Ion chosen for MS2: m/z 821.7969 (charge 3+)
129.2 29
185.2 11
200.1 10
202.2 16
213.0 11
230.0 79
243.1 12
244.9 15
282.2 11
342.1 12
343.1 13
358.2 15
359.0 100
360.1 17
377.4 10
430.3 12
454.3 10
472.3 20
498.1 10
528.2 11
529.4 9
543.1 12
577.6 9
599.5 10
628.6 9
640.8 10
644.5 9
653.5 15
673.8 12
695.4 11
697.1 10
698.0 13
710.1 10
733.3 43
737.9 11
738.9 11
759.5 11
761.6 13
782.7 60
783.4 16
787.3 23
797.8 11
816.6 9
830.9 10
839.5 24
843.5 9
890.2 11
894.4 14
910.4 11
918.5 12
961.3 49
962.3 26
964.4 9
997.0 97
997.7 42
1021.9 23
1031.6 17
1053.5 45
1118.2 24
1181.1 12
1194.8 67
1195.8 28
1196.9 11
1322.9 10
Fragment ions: y1-H2O (129.2); a2 (202.2); b2-NH3 (213.0); b2 (230.0); y2-NH3 (243.1); b3 or y3 (359.0); y4 (430.3); b4-H2O (454.3); b4 (472.3); b5 (543.1); y6 (628.6); y14 2+ (733.3); y15 2+ (782.7); b7 (787.3); y16 2+ (839.5); b17 2+ (918.5); y18 2+ (961.3); y19 2+ (997.0); y20 2+ or b20 2+ (1053.5); y11 (1194.8); y11 M+1 (1195.8); y12 (1322.9)
Peptide: NDELADEIVAAKPENLLVVAVLK
Probability: 99%
Lower-ranked matches: none
Mass error: +2.3 ppm
Share of listed intensity explained: 58%
Bond coverage: 10 of 22
Measured neutral mass: 2462.369 Da
Residues the ladder does not order: N1-D2, E3-L4, D6-E7, P13-L17, A20-K23

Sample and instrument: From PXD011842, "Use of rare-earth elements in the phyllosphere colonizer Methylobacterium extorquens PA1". organism=Methylorubrum extorquens PA1. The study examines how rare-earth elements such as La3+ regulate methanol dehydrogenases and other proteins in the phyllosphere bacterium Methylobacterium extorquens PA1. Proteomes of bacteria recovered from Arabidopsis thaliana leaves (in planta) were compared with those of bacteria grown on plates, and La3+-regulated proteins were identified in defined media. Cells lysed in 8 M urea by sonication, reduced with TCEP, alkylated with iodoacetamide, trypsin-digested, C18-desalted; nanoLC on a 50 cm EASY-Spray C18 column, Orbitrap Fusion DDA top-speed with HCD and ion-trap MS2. Recorded for this sample: strain: PA1; material: bacterial cells. Proteolytic enzyme: trypsin. Recorded with HCD fragmentation (instrument: Orbitrap Fusion). Low-resolution MS/MS; allow 0.5 m/z on fragment masses.